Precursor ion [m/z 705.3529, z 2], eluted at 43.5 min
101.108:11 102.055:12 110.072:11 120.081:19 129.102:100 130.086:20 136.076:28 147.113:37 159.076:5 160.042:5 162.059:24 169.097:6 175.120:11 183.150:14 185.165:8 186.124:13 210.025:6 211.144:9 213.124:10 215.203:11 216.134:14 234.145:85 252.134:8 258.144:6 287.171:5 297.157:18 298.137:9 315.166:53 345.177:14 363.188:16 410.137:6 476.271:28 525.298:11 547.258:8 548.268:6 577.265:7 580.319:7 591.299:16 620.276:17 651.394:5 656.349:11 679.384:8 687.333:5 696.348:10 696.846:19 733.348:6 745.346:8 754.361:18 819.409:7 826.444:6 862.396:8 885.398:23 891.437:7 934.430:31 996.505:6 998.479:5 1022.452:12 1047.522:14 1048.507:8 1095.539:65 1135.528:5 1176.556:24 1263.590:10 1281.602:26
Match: KGEPIMYDIESK (confidence 0.99)
Chemical formula: C62H100N14O21S | Monoisotopic mass: 1408.6908 Da | Bonds covered: 11 of 11 | Protein's organism: Ectocarpus siliculosus
Marked peaks: a1 (101.11), immonium E (102.06), y1-18 (129.10), y1-17 (130.09), immonium Y (136.08), y1 (147.11), b2-17 (169.10), internal PI-28 (183.15), b2 (186.12), internal PI (211.14), y2-18 (216.13), y2 (234.15), a3 (287.17), b3-18 (297.16), b3-17 (298.14), b3 (315.17), y3-18 (345.18), y3 (363.19), internal MYD (410.14), y4 (476.27), b5 (525.30), y9(2+) (548.27), y5 (591.30), internal PIMYD (620.28), b6 (656.35), precursor-18(2+) (696.35), precursor-17(2+) (696.85), y6 (754.36), b7 (819.41), y7 (885.40), b8 (934.43), y8 (998.48), b9 (1047.52), y9 (1095.54), b10 (1176.56), b11 (1263.59), y11 (1281.60)

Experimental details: Sample organism: Ectocarpus siliculosus. Sample details: strain: Ec32; material: histones from isolated nuclei; extract: acid-extracted histones, SDS-PAGE gel band, protease digest. The proteins underwent trypsin digestion. Recorded with HCD fragmentation (instrument: Q Exactive HF-X).